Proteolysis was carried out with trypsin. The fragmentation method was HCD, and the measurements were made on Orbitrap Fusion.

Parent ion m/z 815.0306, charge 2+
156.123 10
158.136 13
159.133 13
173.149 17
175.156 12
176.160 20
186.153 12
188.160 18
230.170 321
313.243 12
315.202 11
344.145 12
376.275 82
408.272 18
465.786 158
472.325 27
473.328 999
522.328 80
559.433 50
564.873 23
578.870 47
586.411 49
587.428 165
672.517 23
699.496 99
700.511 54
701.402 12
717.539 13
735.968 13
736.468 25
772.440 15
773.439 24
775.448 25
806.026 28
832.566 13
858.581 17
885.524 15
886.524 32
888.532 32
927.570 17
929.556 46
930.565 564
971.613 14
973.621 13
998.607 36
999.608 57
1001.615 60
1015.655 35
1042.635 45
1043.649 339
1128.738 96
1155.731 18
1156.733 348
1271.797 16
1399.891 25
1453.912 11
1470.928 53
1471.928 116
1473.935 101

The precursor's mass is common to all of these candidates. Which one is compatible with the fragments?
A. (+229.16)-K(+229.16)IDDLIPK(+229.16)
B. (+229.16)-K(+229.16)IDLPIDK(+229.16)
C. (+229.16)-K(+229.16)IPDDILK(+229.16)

A
The b and y ions that match come to 14 for A, 5 for B and 5 for C.

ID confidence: 0.99
Labelled peaks: cleaved tag = 230.170, IDD internal = 344.145, y1 = 376.275, b4 2+ = 465.786, y2 = 473.328, b5 2+ = 522.328, a1 = 559.433, b6 2+ = 578.870, y3 = 586.411, b1 = 587.428, a2 = 672.517, y4 = 699.496, b2 = 700.511, prec-H2O 2+ = 806.026, y6 = 929.556, b4 = 930.565, a5 = 1015.655, y7 = 1042.635, b5 = 1043.649, a6 = 1128.738, b6 = 1156.733